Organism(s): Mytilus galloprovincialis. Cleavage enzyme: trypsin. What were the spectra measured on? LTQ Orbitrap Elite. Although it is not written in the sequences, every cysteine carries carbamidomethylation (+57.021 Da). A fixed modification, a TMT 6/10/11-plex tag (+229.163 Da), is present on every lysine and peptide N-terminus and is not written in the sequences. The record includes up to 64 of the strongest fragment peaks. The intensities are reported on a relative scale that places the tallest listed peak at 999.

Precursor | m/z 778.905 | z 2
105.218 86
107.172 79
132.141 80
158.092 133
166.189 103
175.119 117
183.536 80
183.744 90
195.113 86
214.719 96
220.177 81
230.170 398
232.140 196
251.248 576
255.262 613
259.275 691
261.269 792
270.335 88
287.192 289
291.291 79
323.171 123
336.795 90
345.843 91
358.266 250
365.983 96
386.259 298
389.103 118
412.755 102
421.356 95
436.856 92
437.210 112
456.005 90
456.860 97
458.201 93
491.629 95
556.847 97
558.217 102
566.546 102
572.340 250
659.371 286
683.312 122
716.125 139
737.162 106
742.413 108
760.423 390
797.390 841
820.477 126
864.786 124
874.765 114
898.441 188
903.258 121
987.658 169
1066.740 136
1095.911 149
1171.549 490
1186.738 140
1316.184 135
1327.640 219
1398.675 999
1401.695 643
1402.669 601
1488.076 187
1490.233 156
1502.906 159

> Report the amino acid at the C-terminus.
Arginine [R].

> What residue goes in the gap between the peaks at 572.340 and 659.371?
A residue mass of 87.032, that of serine (S), matches the observed gap of 87.031.

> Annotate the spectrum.
175.119 y1 +R; 232.140 y2 +G; 797.390 y7; 898.441 y8 +T; 1171.549 y10 +WS; 287.192 b1 +G; 386.259 b2 +V; 572.340 b3 +W; 659.371 b4 +S; 760.423 b5 +T; 158.092 y1-NH3; 458.201 y4-NH3; 683.312 y6-NH3; 742.413 b5-H2O; 358.266 a2; 323.171 PPQ internal; 230.170 whole tag

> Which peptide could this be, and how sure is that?
GVWSTPPQNEGR
Estimated confidence: confident

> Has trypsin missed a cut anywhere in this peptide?
It has none.

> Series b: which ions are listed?
b1, b2, b3, b4 and b5.

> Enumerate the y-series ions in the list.
y1, y2, y7, y8 and y10.

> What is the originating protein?
YTH domain-containing protein 1 (MGAL_10B021696, A0A8B6BS58), residues 310 to 321.